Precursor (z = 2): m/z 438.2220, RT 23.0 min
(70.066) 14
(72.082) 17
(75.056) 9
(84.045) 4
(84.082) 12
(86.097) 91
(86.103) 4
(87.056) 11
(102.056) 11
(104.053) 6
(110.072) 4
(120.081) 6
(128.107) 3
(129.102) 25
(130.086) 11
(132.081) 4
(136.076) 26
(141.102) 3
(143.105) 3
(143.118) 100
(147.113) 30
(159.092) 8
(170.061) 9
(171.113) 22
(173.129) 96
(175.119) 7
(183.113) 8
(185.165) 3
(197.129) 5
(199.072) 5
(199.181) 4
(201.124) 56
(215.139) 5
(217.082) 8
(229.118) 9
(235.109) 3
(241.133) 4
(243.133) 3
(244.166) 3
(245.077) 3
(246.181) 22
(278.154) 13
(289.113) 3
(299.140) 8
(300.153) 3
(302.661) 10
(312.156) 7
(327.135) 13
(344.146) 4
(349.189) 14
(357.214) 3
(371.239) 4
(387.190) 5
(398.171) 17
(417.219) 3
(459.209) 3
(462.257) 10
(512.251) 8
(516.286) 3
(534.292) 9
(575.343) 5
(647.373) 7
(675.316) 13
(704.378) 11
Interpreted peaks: 147.113 y1, 278.154 y2, 349.189 y3, 512.251 y4, 675.316 y5, 201.124 b2, 129.102 y1-H2O, 130.086 y1-NH3, 183.113 b2-H2O, 173.129 a2, 235.109 YA internal, 299.140 YY-CO internal, 327.135 YY internal, 398.171 YYA internal, 84.082 imm(K-NH3), 86.097 imm(L/I), 104.053 imm(M), 136.076 imm(Y)
Ranking:
- SLYYAMK - 99%
Calculated mass: 874.4259 Da | Error: +4.1 ppm | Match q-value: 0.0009 | Protein match: Annexin (EmuJ_000193700, A0A087W0H7) | Residues: 109-115 | Residues whose order the peaks leave open: S1-L2
Probable co-eluting peptide: GIELSEVK, charge 2, m/z 437.75; its peaks: 171.113 b2, 246.181 y2, 300.153 b3, 462.257 y4, 575.343 y5, 704.378 y6

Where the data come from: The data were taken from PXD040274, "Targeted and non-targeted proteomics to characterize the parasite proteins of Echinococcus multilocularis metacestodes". Material from Echinococcus multilocularis was analysed. Recorded for this sample: material: metacestode vesicle tissue; method: nanoLC C18, Q Exactive, data-dependent label-free. The sample was digested using trypsin. MS2 fragmentation method: HCD.